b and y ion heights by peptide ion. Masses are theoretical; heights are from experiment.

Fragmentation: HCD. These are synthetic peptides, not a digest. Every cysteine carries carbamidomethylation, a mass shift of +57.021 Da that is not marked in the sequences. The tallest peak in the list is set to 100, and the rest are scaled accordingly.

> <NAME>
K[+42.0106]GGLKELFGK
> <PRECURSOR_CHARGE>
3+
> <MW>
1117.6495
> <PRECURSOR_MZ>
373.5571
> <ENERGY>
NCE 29
ProductMz|abundance|Ion
147.1128|100|y1+
204.1343|59|y2+
228.1343|23|b2+
285.1557|63|b3+
328.1923|6|b6++
351.2027|59|y3+
361.2158|6|y6++
384.7343|5|b7++
398.2398|19|b4+
446.2686|13|y8++
464.2867|28|y4+
474.7793|42|y9++
593.3293|29|y5+
655.3774|16|b6+
721.4243|9|y6+

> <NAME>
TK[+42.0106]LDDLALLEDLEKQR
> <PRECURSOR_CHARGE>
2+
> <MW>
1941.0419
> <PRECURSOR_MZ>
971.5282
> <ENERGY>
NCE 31
ProductMz|abundance|Ion
175.1190|11|y1+
272.1605|100|b2+
303.1775|8|y2+
385.2445|24|b3+
431.2725|18|y3+
500.2715|16|b4+
560.3151|10|y4+
615.2985|21|b5+
673.3992|39|y5+
728.3825|11|b6+
788.4261|28|y6+
799.4196|14|b7+
835.9516|17|y14++
912.5037|4|b8+
917.4687|51|y7+
921.0044|4|y15++
1030.5527|79|y8+
1143.6368|75|y9+
1214.6740|95|y10+
1327.7579|35|y11+
1442.7849|27|y12+
1557.8119|44|y13+
1670.8960|43|y14+

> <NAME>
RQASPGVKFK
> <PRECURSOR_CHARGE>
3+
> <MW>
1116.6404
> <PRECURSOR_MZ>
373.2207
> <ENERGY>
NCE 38
ProductMz|abundance|Ion
147.1128|24|y1+
178.6057|2|b3++
222.1217|6|b4++
285.1670|100|b2+
294.1812|44|y2+
338.2130|6|y6++
356.2041|85|b3+
422.2762|21|y3+
443.2361|49|b4+
521.3446|5|y4+
578.3661|17|y5+
597.3104|13|b6+
675.4188|7|y6+
696.3787|2|b7+